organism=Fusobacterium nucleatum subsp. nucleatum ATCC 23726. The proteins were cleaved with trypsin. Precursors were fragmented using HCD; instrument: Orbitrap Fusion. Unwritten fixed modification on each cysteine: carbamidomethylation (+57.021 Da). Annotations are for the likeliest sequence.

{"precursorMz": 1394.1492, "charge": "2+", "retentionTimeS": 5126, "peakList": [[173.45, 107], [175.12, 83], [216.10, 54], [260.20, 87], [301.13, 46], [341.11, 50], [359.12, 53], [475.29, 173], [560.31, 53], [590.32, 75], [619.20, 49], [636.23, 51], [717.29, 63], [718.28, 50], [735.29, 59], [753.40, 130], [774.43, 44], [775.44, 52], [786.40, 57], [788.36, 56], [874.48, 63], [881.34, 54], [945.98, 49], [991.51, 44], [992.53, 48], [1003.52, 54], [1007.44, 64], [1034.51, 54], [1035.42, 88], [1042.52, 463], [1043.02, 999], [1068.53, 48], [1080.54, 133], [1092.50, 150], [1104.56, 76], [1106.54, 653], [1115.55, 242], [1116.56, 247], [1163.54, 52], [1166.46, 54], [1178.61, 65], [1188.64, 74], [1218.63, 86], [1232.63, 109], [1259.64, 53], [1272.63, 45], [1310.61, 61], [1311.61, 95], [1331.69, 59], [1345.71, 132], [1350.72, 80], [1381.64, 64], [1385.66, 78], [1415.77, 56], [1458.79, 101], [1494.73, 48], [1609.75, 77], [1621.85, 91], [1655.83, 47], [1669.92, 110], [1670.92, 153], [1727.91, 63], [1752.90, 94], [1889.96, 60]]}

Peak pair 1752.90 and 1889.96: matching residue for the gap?
The gap comes to 137.06. The residue that fits is histidine (H), residue mass 137.06.

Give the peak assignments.
  874.48 y7
  1003.52 y8
  1104.56 y9
  1232.63 y10
  1345.71 y11
  1458.79 y12
  1621.85 y13
  1752.90 y14
  1889.96 y15
  359.12 b3
  636.23 b5
  735.29 b6
  1035.42 b8
  1166.46 b9
  1092.50 b17²⁺
  341.11 b3-H2O
  619.20 b5-NH3
  717.29 b6-H2O
  881.34 b7-NH3

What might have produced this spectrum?
EDNYNVYHMYIIQTENRNELTK
ID confidence: 90%

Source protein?
DegT/DnrJ/EryC1/StrS aminotransferase family protein (degT, D5RFH1), residues 313 to 334.

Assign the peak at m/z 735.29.
You are looking at b6 at m/z 735.29, which corresponds to the first 6 residues (EDNYNV), charge 1+.